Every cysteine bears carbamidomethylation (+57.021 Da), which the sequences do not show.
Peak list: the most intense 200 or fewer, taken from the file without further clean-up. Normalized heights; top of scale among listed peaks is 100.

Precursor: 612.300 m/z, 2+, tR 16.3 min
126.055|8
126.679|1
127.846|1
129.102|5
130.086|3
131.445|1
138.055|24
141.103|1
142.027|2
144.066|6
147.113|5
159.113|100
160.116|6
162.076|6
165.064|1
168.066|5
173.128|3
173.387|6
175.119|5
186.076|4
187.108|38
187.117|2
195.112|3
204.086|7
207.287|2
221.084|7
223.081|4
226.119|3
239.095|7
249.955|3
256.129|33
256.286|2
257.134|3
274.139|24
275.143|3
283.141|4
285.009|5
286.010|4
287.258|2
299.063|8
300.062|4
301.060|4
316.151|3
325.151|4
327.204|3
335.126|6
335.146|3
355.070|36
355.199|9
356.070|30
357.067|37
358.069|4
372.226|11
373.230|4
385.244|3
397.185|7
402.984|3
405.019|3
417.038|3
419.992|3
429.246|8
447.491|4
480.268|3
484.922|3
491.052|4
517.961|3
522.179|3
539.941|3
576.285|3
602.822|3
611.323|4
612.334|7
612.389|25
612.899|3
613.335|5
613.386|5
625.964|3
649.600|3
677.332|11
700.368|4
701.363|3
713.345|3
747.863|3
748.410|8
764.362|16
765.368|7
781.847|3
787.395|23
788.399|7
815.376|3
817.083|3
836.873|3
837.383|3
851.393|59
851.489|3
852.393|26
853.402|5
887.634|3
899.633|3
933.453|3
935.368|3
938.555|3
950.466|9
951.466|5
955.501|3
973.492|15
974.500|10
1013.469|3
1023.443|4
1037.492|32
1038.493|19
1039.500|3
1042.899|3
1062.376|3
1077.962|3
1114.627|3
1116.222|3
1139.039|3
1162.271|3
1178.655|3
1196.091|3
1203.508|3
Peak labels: 129.10 [y1-H2O], 130.09 [y1-NH3], 147.11 [y1], 159.11 [a2], 160.12 [a2+i], 187.11 [b2], 226.12 [internal PGA], 256.13 [b3-H2O], 257.13 [b3-H2O+i], 274.14 [b3], 275.14 [b3+i], 283.14 [internal GPGA], 355.20 [b4-H2O], 372.23 [y4], 373.23 [y4+i], 429.25 [y5], 576.29 [y6], 613.34 [y7-CH4SO], 677.33 [y7], 700.37 [y8-CH4SO], 764.36 [y8], 765.37 [y8+i], 787.40 [y9-CH4SO], 788.40 [y9-CH4SO+i], 851.39 [y9], 852.39 [y9+i], 853.40 [y9+2i], 950.47 [y10], 951.47 [y10+i], 973.49 [y11-CH4SO], 974.50 [y11-CH4SO+i], 1037.49 [y11], 1038.49 [y11+i], 1039.50 [y11+2i]
Proposed peptide: SVSVSSTM(ox)GPGAK, 0.99
Modified residues: oxidation on M8
Elemental formula: C49H86N14O20S
Calculated mass: 1222.5864 Da
Bond coverage: 9 of 12

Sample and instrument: Recorded for this sample: organism: human gut microbiota; material: fecal microbes (stool). The proteins had been digested by trypsin. The instrument was Orbitrap Fusion, and the fragmentation method was HCD.